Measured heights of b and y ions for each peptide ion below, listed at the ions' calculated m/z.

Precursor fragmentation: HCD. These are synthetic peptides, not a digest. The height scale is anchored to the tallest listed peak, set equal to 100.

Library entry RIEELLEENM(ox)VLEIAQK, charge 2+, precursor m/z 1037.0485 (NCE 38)
(147.113,25) y1+
(270.192,5) b2+
(275.171,17) y2+
(346.208,43) y3+
(399.235,10) b3+
(459.293,25) y4+
(506.769,7) b8++
(528.278,14) b4+
(563.791,15) b9++
(588.335,10) y5+
(637.308,100) b10++
(641.362,25) b5+
(686.842,2) b11++
(701.419,7) y6+
(754.446,46) b6+
(883.488,48) b7+
(1012.531,38) b8+
(1126.574,32) b9+
(1273.609,20) b10+
(1372.678,12) b11+
(1614.804,8) b13+

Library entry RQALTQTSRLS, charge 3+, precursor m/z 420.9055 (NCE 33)
(106.050,7) y1+
(178.606,2) b3++
(219.134,2) y2+
(235.148,1) b4++
(282.161,2) y5++
(285.167,22) b2+
(285.672,16) b5++
(346.190,1) y6++
(356.204,100) b3+
(375.235,6) y3+
(462.267,36) y4+
(469.288,63) b4+
(521.791,2) b9++
(563.315,72) y5+
(570.336,17) b5+
(691.373,23) y6+
(698.394,6) b6+
(792.421,8) y7+

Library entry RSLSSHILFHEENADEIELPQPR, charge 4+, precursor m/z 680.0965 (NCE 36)
(175.119,16) y1+
(249.145,21) y4++
(272.172,23) y2+
(334.677,13) b6++
(357.224,4) b3+
(391.219,5) b7++
(400.230,4) y3+
(479.581,7) b12+++
(497.283,100) y4+
(517.595,7) b13+++
(531.289,11) b5+
(541.274,5) b14+++
(579.617,19) b15+++
(589.825,10) b10++
(610.367,31) y5+
(654.346,15) b11++
(668.347,20) b6+
(718.868,11) b12++
(739.410,55) y6+
(775.889,18) b13++
(781.432,13) b7+
(811.408,9) b14++
(852.494,10) y7+
(868.921,47) b15++
(894.516,18) b8+
(933.442,45) b16++
(1041.584,19) b9+
(1054.506,4) b18++
(1096.563,6) y9+
(1178.643,5) b10+

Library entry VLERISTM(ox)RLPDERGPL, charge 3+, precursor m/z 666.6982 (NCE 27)
(132.102,5) y1+
(213.160,11) b2+
(229.155,20) y2+
(286.176,8) y3+
(392.203,12) y7++
(442.277,11) y4+
(498.303,5) b4+
(526.796,5) y9++
(551.805,18) b9++
(571.320,100) y5+
(608.348,21) b10++
(686.347,3) y6+
(694.354,5) y12++
(714.387,95) b12++
(750.896,3) y13++
(778.909,6) b13++
(783.400,32) y7+
(799.467,3) b7+
(885.470,12) b15++
(896.484,12) y8+

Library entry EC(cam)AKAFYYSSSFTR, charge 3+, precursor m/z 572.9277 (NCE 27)
(175.119,4) y1+
(255.637,2) y4++
(276.167,5) y2+
(290.081,4) b2+
(342.669,3) y6++
(361.118,1) b3+
(423.235,16) y3+
(424.201,3) y7++
(435.694,3) b7++
(510.267,40) y4+
(517.226,2) b8++
(560.250,2) b5+
(597.299,58) y5+
(678.833,2) y11++
(684.331,100) y6+
(707.318,6) b6+
(714.351,7) y12++
(794.367,3) y13++
(847.394,28) y7+
(870.381,15) b7+
(1010.458,3) y8+
(1033.445,3) b8+
(1228.563,1) y10+

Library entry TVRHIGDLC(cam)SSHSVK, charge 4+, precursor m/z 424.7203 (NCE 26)
(147.113,39) y1+
(201.123,36) b2+
(235.640,11) y4++
(247.645,18) b4++
(304.187,11) b5++
(332.698,11) b6++
(333.213,18) y3+
(357.224,11) b3+
(390.212,68) b7++
(401.533,18) y11+++
(402.687,18) y7++
(446.754,29) b8++
(455.223,21) b12+++
(459.229,21) y8++
(470.272,21) y4+
(484.233,36) b13+++
(494.283,100) b4+
(516.743,14) y9++
(517.256,11) b14+++
(526.769,14) b9++
(532.275,18) y14+++
(545.253,86) y10++
(557.304,18) y5+
(570.285,7) b10++
(601.795,14) y11++
(613.801,4) b11++
(644.336,36) y6+
(725.846,7) b13++
(779.416,7) b7+
(804.367,18) y7+

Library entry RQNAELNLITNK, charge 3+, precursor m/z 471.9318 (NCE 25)
(147.113,5) y1+
(200.109,1) b3++
(235.627,9) b4++
(238.147,2) y4++
(261.156,10) y2+
(285.167,4) b2+
(294.689,4) y5++
(300.148,10) b5++
(351.711,3) y6++
(356.690,6) b6++
(362.203,47) y3+
(399.210,23) b3+
(408.253,3) y7++
(413.712,6) b7++
(470.247,42) b4+
(475.287,62) y4+
(588.372,31) y5+
(599.290,100) b5+
(702.414,41) y6+
(712.374,26) b6+
(815.499,14) y7+
(826.417,36) b7+
(939.501,7) b8+
(944.541,3) y8+

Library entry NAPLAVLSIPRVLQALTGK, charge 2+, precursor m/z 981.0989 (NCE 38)
(147.113,23) y1+
(186.087,18) b2+
(204.134,35) y2+
(283.140,47) b3+
(305.182,43) y3+
(396.224,15) b4+
(467.261,18) b5+
(489.303,7) y5+
(566.330,14) b6+
(888.559,16) y17++
(1082.668,74) y10+
(1195.752,20) y11+
(1282.784,87) y12+
(1395.868,100) y13+
(1494.937,51) y14+
(1565.974,46) y15+
(1679.058,21) y16+
(1776.111,19) y17+